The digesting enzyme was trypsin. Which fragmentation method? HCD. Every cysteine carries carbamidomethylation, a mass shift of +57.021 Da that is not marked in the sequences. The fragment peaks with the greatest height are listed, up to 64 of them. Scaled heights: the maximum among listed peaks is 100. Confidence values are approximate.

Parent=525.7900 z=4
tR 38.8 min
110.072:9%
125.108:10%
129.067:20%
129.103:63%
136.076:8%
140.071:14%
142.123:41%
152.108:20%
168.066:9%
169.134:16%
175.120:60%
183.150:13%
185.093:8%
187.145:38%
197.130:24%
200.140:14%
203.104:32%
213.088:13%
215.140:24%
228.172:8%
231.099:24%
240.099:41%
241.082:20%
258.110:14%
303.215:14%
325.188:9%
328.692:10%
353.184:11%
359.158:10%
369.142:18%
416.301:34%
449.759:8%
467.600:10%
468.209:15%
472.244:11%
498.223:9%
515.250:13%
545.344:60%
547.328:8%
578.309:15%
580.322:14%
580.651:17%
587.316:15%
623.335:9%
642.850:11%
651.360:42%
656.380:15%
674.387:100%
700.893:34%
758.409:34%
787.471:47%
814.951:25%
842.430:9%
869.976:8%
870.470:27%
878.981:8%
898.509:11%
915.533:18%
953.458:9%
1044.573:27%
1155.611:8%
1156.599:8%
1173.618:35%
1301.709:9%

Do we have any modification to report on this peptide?
No reportable modification.

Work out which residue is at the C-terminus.
The residue is arginine (R).

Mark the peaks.
175.120 (y1), 303.215 (y2), 416.301 (y3), 545.344 (y4), 674.387 (y5), 787.471 (y6), 915.533 (y7), 1044.573 (y8), 1173.618 (y9), 587.316 (y9^2), 1301.709 (y10), 651.360 (y10^2), 700.893 (y11^2), 467.600 (y11^3), 758.409 (y12^2), 814.951 (y13^2), 878.981 (y14^2), 215.140 (b2), 472.244 (b4), 200.140 (y3-NH3^2), 656.380 (y5-H2O), 328.692 (y5-H2O^2), 898.509 (y7-NH3), 449.759 (y7-NH3^2), 1155.611 (y9-H2O), 1156.599 (y9-NH3), 578.309 (y9-H2O^2), 642.850 (y10-NH3^2), 869.976 (y14-H2O^2), 870.470 (y14-NH3^2), 197.130 (b2-H2O), 187.145 (a2), 203.104 (int TE-CO), 213.088 (int TE-H2O), 228.172 (int VK), 231.099 (int TE), 240.099 (int EQ-H2O), 258.110 (int EQ), 359.158 (int TEQ), 515.250 (int KEEQ)

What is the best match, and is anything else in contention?
- LTEQLDVKEEQIEELKR [secure]

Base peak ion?
Ion y5 is the peak at m/z 674.387: the last 5 residues (EELKR), charge 1+.

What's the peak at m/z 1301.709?
The annotation at m/z 1301.709 is y10, which stands for the last 10 residues (KEEQIEELKR), charge 1+.